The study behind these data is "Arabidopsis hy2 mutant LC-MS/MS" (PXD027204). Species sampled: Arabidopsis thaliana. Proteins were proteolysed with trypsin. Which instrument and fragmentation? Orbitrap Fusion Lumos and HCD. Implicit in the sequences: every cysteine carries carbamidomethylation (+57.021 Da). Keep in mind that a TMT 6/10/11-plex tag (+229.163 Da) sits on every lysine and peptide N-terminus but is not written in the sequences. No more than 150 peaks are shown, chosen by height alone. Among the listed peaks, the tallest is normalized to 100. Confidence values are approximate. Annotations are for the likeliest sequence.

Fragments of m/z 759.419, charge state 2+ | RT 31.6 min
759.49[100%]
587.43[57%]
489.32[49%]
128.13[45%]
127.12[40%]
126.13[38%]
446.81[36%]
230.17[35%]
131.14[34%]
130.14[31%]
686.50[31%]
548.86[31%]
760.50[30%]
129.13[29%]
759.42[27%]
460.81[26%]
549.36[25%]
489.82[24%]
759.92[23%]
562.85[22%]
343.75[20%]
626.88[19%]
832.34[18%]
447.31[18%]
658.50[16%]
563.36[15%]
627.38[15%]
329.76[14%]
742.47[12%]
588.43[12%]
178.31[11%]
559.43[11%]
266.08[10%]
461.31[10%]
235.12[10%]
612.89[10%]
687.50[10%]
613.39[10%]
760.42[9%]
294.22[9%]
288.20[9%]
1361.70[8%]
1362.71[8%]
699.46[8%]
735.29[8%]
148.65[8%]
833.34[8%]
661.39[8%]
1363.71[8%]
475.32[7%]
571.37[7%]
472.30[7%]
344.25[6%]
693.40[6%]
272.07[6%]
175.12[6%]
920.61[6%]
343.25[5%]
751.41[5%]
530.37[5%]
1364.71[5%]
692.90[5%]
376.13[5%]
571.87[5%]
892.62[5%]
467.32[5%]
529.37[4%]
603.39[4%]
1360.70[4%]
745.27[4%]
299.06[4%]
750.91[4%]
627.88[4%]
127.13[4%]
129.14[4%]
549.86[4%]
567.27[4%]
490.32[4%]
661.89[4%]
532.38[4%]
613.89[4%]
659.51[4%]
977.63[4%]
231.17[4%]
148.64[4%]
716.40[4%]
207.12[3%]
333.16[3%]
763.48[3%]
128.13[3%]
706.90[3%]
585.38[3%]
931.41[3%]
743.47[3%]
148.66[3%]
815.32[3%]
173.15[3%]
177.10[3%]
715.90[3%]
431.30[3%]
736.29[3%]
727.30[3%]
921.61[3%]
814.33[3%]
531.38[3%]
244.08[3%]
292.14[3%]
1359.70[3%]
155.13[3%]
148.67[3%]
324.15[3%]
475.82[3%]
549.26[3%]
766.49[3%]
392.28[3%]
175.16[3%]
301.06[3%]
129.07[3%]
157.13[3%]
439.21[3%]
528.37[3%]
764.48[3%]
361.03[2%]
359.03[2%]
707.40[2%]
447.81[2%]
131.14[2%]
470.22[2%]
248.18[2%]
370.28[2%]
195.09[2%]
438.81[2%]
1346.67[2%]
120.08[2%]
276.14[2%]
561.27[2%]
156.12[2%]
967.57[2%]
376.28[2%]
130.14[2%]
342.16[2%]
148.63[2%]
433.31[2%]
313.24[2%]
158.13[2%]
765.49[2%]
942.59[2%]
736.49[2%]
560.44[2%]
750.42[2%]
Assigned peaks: imm. F (120.08), reporter (126.13), reporter (127.12), reporter (127.13), reporter (128.13), reporter (128.13), reporter (129.13), reporter (129.14), reporter (130.14), reporter (130.14), reporter (131.14), reporter (131.14), internal-HG (195.09), internal-PH-CO (207.12), tag ion (230.17), tag ion iso1 (231.17), internal-PH (235.12), y2 (266.08), internal-FQ (276.14), internal-PHG (292.14), internal-GFQ (333.16), internal-HGF (342.16), y3-H2O (376.13), internal-PHGF (439.21), b4²⁺ (460.81), b4²⁺ iso1 (461.31), internal-HGFQ (470.22), b5²⁺ (489.32), b5²⁺ iso1 (489.82), b5²⁺ iso2 (490.32), a1 (559.43), a1 iso1 (560.44), b6²⁺ (562.85), b6²⁺ iso1 (563.36), internal-PHGFQ (567.27), b1 (587.43), b1 iso1 (588.43), b7²⁺ (626.88), b7²⁺ iso1 (627.38), b7²⁺ iso2 (627.88), a2 (658.50), a2 iso1 (659.51), b2 (686.50), b2 iso1 (687.50), b8²⁺ (706.90), b8²⁺ iso1 (707.40), internal-PHGFQC (727.30), y6 (735.29), y6 iso1 (736.29), p-H2O²⁺ (750.42), p-NH3²⁺ (750.91), p-NH3²⁺ iso1 (751.41), p²⁺ (759.42), p²⁺ iso1 (759.92), p²⁺ iso2 (760.42), y7-H2O (814.33), y7-NH3 (815.32), y7 (832.34), y7 iso1 (833.34), a4 (892.62), b4 (920.61), b4 iso1 (921.61), y8 (931.41), b5 (977.63)
Candidates:
- KVPHGFQCS (99%)
Modified residues: only the fixed ones
Formula: C62[13C]8H110N16[15N]2O17S
Share of listed intensity explained: 57%
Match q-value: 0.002
Source protein: At2g45180 (At2g45180, Q42044)
Position in protein: 126-134
Taxon: Arabidopsis thaliana